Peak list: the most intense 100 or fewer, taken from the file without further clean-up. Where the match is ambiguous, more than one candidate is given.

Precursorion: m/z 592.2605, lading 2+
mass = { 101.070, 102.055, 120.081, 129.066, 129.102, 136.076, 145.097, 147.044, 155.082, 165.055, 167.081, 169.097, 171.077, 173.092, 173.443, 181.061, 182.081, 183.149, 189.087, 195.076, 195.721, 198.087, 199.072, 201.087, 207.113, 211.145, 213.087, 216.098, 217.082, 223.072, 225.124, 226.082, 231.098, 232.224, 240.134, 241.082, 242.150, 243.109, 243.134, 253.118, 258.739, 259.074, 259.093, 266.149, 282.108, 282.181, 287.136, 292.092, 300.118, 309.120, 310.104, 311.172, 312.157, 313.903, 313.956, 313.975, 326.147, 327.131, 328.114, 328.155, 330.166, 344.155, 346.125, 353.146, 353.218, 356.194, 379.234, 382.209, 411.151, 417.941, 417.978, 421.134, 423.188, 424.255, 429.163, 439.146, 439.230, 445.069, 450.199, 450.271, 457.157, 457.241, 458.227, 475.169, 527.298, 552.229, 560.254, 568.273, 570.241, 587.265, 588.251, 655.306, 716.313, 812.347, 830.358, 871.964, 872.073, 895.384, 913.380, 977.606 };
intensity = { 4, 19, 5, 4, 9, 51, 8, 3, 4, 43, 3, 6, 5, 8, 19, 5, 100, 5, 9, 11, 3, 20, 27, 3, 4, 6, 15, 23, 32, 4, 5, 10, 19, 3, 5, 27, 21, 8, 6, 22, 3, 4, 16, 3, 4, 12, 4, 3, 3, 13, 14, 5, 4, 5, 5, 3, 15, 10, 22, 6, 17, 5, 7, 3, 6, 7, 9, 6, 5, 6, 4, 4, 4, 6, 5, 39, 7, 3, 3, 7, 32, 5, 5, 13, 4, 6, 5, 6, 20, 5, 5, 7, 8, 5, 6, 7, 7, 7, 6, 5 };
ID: EESELQNTAY
Estimated confidence: 99%
Molecular formula: C49H74N12O22 | Protein: Multiple PDZ domain protein (MPDZ, O75970) | Location: 1134-1143 | Protein's organism: Homo sapiens
Peaks accounted for:
182.081  y1
253.118  y2
259.093  b2
346.125  b3
475.169  b4
588.251  b5
716.313  b6
830.358  b7
450.199  y4-H2O
241.082  b2-H2O
328.114  b3-H2O
457.157  b4-H2O
570.241  b5-H2O
812.347  b7-H2O
102.055  a1
231.098  a2
560.254  a5
287.136  internal-NTA
312.157  internal-SEL-H2O
326.147  internal-QNT-H2O
330.166  internal-SEL
344.155  internal-QNT
356.194  internal-LQN
457.241  internal-LQNT
458.227  internal-SELQ
101.070  imm. Q
136.076  imm. Y

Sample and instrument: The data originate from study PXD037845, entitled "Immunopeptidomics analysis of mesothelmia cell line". Taxon: Homo sapiens. No enzymatic digestion preceded the measurement of these peptides. Data acquired on Orbitrap Fusion.